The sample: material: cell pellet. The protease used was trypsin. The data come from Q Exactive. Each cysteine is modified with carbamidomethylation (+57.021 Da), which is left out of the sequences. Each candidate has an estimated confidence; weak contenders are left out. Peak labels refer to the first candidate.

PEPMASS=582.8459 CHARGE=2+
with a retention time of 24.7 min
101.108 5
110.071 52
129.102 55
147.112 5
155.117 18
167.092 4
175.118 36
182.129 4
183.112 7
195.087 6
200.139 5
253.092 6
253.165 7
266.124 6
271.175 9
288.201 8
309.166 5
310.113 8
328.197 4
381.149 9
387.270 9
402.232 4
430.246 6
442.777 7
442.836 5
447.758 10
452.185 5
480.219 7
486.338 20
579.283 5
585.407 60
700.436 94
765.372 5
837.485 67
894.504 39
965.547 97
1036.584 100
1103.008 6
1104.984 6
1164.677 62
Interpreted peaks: 175.118 y1 | 288.201 y2 | 387.270 y3 | 486.338 y4 | 585.407 y5 | 700.436 y6 | 837.485 y7 | 894.504 y8 | 447.758 y8^2 | 965.547 y9 | 1036.584 y10 | 200.139 b2 | 271.175 b3 | 328.197 b4 | 182.129 b2-18 | 183.112 b2-17 | 253.165 b3-18 | 430.246 b9-18^2 | 101.108 a1 | 1164.677 prec | 167.092 int. GH-28 | 195.087 int. GH | 253.092 int. HD | 266.124 int. AGH | 310.113 int. GHD | 381.149 int. AGHD | 110.071 imm H
First choice: KAAGHDVVVLR, confident, 99%
Modifications: none | Theoretical neutral mass: 1163.6775 Da | Precursor error: -0.2 ppm | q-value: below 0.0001 | Protein match: D-lactate dehydrogenase (HMPREF9195_01426, A0AA87NM46) | Protein positions: 42-52 | Neutral mass: 1163.677 Da